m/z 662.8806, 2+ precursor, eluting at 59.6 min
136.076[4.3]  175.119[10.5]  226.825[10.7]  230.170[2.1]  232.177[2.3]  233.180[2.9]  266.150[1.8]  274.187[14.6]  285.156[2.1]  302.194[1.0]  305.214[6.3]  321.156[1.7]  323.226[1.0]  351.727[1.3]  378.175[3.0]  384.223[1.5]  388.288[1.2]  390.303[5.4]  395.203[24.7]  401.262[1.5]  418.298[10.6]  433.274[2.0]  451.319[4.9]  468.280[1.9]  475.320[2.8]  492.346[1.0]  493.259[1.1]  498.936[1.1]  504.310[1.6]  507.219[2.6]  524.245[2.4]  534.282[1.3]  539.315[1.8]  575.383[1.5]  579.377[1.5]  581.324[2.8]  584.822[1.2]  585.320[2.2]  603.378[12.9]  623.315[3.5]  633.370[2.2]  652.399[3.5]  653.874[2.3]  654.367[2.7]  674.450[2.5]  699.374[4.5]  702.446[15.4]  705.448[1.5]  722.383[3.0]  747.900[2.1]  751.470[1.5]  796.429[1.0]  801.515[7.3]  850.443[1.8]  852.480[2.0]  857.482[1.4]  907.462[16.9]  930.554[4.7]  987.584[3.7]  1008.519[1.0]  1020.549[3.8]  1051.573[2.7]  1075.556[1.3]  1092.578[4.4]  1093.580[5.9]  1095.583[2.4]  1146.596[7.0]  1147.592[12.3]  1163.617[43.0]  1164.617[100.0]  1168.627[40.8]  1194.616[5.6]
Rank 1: [TMTpro]-IGQVVEGYR (near certain)
Molecular formula: C53[13C]7H98N14[15N]2O17 | Theoretical neutral mass: 1323.7471 Da | Precursor mass error: -0.4 ppm | Bonds covered: 8 of 8 | Neutral mass: 1323.747 Da
Assigned peaks: 136.08 immonium Y; 175.12 y1; 285.16 internal GQV; 305.21 tag ion; 321.16 y2-NH3; 378.18 y3-NH3; 384.22 internal GQVV; 390.30 a1; 395.20 y3; 418.30 b1; 475.32 b2; 507.22 y4-NH3; 524.25 y4; 575.38 a3; 603.38 b3; 623.32 y5; 653.87 precursor-H2O^2+; 654.37 precursor-NH3^2+; 674.45 a4; 702.45 b4; 722.38 y6; 801.52 b5; 850.44 y7; 907.46 y8; 930.55 b6; 987.58 b7

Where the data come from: Digested with trypsin. Analysis was carried out on Orbitrap Fusion Lumos.